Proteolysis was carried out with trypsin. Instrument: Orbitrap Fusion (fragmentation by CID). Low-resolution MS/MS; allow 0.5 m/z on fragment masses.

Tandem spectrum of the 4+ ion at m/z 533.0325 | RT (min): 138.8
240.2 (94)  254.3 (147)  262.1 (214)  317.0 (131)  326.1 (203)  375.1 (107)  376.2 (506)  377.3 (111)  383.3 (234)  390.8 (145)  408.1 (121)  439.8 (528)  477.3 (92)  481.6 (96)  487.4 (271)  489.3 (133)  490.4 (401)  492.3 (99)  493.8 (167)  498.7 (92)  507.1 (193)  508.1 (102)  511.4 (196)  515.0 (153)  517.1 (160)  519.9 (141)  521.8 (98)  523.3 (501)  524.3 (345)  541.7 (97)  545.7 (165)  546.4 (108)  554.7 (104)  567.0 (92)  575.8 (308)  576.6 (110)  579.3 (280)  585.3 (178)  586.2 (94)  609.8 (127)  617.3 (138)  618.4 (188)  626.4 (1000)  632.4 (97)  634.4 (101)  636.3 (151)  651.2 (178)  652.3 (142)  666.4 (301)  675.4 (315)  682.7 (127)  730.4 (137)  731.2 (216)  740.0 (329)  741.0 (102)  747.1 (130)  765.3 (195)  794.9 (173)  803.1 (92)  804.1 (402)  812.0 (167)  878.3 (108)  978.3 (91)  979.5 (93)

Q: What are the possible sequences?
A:
  HAQAVEELTEQLEQFK(tmt)	near certain

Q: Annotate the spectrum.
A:
254.3 → b5++
376.2 → y1+
377.3 → y1+ 13C
383.3 → b7++
408.1 → b4+
439.8 → b8++
490.4 → b9++
511.4 → y6++
523.3 → y2+
554.7 → b10++
575.8 → y7++
626.4 → y8++
636.3 → b6+
666.4 → b12-H2O++
675.4 → b12++
682.7 → y9++
740.0 → b13++
765.3 → b7+
804.1 → b14++
812.0 → y11++
878.3 → b8+
979.5 → b9+

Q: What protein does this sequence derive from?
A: Myosin-11 (MYH11, P35749), residues 1201 to 1216.